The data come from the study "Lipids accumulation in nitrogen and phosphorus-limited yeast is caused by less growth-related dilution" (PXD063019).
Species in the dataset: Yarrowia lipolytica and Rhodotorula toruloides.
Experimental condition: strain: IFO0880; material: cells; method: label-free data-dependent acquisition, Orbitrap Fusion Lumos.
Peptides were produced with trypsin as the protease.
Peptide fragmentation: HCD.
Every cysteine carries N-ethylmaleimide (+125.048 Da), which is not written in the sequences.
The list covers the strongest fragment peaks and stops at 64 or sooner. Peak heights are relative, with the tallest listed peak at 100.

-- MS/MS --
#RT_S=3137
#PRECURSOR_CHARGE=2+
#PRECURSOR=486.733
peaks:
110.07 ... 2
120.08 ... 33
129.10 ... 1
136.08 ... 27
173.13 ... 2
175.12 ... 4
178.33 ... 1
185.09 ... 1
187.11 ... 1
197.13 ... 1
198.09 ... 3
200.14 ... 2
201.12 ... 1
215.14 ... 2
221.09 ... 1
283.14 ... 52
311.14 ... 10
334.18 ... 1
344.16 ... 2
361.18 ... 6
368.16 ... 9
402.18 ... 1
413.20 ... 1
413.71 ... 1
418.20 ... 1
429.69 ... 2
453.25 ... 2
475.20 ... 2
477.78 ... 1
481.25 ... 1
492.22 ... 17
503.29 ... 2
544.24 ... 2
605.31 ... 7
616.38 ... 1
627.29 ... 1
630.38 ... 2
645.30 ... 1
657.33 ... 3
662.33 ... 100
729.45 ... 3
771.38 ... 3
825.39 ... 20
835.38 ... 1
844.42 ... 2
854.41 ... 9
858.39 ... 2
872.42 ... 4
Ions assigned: 175.12 is y1 | 361.18 is y3 | 492.22 is y4 | 605.31 is y5 | 662.33 is y6 | 825.39 is y7 | 413.20 is y7++ | 311.14 is b2 | 368.16 is b3 | 344.16 is y3-NH3 | 475.20 is y4-NH3 | 645.30 is y6-NH3 | 283.14 is a2 | 221.09 is int(YG) | 334.18 is int(YGL) | 120.08 is imm. F | 136.08 is imm. Y
Likeliest peptide: FYGLMGER
ID confidence: 99%
PTMs: none
Molecular formula: C44H65N11O12S
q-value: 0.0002